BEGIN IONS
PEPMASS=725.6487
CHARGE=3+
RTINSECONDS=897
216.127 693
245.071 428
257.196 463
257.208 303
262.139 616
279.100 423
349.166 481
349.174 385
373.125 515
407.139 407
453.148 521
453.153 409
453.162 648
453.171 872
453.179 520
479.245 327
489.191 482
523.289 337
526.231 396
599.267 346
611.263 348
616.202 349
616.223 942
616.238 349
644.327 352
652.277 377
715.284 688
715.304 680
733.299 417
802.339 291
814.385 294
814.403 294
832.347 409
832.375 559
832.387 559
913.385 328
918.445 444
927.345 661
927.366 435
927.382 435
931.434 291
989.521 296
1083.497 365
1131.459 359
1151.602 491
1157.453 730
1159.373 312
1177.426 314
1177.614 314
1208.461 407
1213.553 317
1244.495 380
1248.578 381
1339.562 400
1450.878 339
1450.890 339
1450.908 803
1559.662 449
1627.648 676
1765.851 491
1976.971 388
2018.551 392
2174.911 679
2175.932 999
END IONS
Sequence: EPEDYVVVSTEM[+15.9949]QSSESKD
Confidence: 0.90
Mods: oxidation on M12
Error: +1.6 ppm
Intensity explained: 29%
From protein: Bifunctional purine biosynthesis protein ATIC (ATIC, P31939)
Location: 147-165
Taxon: Homo sapiens
Residues the ladder does not order: E1-V6, T10-E11, M12-Q13, S14-E16, K18-D19
Peak identities: [(262.139, "y2"), (349.174, "y3"), (453.162, "b4-H2O"), (616.223, "b5-H2O"), (652.277, "y6"), (715.284, "b6-H2O"), (733.299, "b6"), (832.375, "b7"), (927.366, "y8"), (931.434, "b8"), (1157.453, "y10"), (1244.495, "y11"), (1248.578, "b11"), (2174.911, "prec"), (2175.932, "prec M+1")]

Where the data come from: Taxon: Homo sapiens. Sample details: run type: fraction series; strain: IHW09052; material: HLA-homozygous B lymphoblastoid cells; medium: RPMI with 15% fetal bovine serum and sodium pyruvate; extract: HLA-DQ-bound peptides (SPVL3 antibody affinity eluate); fraction: RP-HPLC fraction 21. There was no protease digestion in this experiment. MS instrument: TripleTOF 5600.